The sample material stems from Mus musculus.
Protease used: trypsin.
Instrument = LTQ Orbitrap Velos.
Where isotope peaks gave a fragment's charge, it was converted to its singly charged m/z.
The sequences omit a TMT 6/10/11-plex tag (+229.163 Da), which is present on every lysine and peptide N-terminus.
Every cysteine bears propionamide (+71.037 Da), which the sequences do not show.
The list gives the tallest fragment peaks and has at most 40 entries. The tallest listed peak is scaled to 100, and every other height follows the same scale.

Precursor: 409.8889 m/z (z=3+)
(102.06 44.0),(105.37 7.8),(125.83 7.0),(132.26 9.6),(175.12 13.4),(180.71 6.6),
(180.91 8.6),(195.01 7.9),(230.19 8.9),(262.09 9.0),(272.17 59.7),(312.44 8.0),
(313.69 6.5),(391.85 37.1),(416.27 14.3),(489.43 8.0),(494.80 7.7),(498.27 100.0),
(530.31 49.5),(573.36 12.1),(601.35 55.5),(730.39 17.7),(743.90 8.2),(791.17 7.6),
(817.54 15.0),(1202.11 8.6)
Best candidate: VSNAEPEPR
Posterior probability: 0.99
Mods: only the fixed ones
Calculated monoisotopic mass: 1226.6458 Da
Precursor mass error: -0.8 ppm
Explained intensity: 66%
Protein's organism: Mus musculus
Measured neutral mass: 1226.645 Da
Residues whose order the peaks leave open: V1-S2, P6-E7
Peaks accounted for: {"Imm-E": 102.06, "y1": 175.12, "y2": 272.17, "b2": 416.27, "y4": 498.27, "b3": 530.31, "b4": 601.35, "b5": 730.39}